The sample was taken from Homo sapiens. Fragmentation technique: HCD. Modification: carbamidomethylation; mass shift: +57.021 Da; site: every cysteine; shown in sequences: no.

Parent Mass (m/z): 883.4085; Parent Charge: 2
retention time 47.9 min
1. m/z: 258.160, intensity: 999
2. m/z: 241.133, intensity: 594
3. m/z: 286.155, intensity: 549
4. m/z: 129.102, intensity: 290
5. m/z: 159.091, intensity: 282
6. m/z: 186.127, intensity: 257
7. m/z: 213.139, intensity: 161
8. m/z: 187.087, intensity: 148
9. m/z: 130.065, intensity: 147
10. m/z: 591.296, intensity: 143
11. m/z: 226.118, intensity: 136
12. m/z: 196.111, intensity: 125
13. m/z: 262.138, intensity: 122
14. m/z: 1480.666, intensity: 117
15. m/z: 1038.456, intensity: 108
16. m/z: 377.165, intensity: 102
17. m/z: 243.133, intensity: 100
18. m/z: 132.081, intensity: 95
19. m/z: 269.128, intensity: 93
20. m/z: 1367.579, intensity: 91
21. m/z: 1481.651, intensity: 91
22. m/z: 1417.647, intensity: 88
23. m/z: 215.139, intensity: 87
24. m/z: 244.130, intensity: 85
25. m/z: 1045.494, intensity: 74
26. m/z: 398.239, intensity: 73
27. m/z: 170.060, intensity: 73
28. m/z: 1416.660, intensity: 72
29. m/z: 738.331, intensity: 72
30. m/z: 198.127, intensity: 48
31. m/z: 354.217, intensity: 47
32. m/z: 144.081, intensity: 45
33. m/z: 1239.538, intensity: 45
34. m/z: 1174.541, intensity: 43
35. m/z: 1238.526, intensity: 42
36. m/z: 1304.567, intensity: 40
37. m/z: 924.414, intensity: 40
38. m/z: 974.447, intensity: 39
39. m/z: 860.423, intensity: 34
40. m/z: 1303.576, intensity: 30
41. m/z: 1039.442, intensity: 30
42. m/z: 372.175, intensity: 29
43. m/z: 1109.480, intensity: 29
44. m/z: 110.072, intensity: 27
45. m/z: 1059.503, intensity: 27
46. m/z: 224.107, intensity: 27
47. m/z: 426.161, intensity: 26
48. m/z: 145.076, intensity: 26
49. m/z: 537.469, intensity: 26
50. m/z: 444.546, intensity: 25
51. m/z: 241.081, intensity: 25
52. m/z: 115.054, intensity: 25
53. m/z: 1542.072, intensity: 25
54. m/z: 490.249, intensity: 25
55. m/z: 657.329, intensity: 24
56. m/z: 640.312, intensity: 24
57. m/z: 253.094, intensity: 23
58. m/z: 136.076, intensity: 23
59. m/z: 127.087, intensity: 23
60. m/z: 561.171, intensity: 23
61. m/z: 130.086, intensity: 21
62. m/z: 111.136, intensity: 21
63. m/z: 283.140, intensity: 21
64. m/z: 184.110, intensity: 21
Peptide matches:
- WVIEEANWM(+15.99)TLDKD: high
Mods: oxidation on M9
Calculated mass: 1764.8029 Da
Source protein: Glycine N-methyltransferase (GNMT, Q14749)
Identified fragments:
159.091,immonium W
215.139,TL internal
243.133,IE internal
244.130,y2-18
258.160,a2
262.138,y2
286.155,b2
372.175,IEE internal
377.165,y3
490.249,y4
591.296,y5
657.329,b5
738.331,y6
924.414,y7
1038.456,y8
1045.494,y9-64
1109.480,y9
1174.541,y10-64
1238.526,y10
1239.538,y10 isotope
1303.576,y11-64
1367.579,y11
1416.660,y12-64
1480.666,y12